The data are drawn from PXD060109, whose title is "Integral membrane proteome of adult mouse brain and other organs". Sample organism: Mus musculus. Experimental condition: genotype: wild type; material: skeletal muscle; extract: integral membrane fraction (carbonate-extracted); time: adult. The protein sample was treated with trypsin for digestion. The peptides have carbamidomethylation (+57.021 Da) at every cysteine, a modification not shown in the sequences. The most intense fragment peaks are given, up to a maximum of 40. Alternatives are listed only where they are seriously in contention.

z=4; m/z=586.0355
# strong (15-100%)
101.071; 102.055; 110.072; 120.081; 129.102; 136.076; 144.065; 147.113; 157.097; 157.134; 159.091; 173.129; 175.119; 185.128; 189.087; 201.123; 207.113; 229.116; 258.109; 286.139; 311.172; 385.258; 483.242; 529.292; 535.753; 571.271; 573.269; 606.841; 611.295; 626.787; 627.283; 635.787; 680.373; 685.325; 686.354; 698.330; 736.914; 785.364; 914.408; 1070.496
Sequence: ALQEMLANTVEAGVESSQGGGHR (confident, 99%)
Modified residues: none | Molecular formula: C95H157N31O36S | Precursor mass error: +0.0 ppm | From protein: Ryanodine receptor 1 (Ryr1, E9PZQ0) | Protein's organism: Mus musculus | Observed mass: 2340.113 Da | Stretches of unproven order: A1-L2, Q3-M5, A7-T9, G13-V14, G19-H22
Peak labels: imm(Q) (101.071); imm(E) (102.055); imm(H) (110.072); internal GV-CO (129.102); internal GV (157.097); a2 (157.134); internal TV-CO (173.129); y1 (175.119); b2 (185.128); internal TV (201.123); internal VE (229.116); internal QE (258.109); internal GVE (286.139); y5 (483.242); y11^2 (535.753); y12^2 (571.271); b5 (573.269); y6 (611.295); y13-H2O^2 (626.787); y13-NH3^2 (627.283); y13^2 (635.787); y14^2 (685.325); b6 (686.354); y7 (698.330); y8 (785.364); y9 (914.408); y11 (1070.496)